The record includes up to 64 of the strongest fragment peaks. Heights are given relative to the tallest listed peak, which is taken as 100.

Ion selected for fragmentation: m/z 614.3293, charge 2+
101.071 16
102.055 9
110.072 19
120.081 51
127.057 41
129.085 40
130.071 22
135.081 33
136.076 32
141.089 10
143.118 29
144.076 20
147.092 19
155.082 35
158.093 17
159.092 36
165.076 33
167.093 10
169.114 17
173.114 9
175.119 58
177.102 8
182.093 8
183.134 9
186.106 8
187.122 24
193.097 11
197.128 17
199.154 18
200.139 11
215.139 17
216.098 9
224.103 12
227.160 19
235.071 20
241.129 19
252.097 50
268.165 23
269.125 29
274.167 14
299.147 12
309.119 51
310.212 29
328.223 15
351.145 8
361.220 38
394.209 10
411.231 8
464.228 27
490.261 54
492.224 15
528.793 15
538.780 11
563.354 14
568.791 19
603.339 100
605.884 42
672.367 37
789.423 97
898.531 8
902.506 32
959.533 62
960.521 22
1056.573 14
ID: [Carbamidomethyl]-NPGLWLESVR - 0.35
Measured neutral mass: 1226.644 Da
Peak assignments: {"102.055": "imm. E", "144.076": "a1", "155.082": "int PG", "158.093": "y1-NH3", "159.092": "imm. W", "175.119": "y1", "241.129": "a2", "252.097": "b2-NH3", "268.165": "int PGL", "269.125": "b2", "309.119": "b3-NH3", "361.220": "y3", "490.261": "y4", "528.793": "y9^2", "603.339": "y5", "789.423": "y6", "902.506": "y7", "959.533": "y8", "1056.573": "y9"}

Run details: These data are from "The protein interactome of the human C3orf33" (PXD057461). This sample is of Homo sapiens origin. Sample details: strain: U2OS; material: cells; genotype: stable expression of 3xFlag-tagged C3orf33; treatment: anti-Flag affinity purification; medium: DMEM high glucose with 10% FBS; extract: anti-Flag bead eluate (3xFlag peptide competition). The enzyme used for digestion was trypsin. Measured on Q Exactive.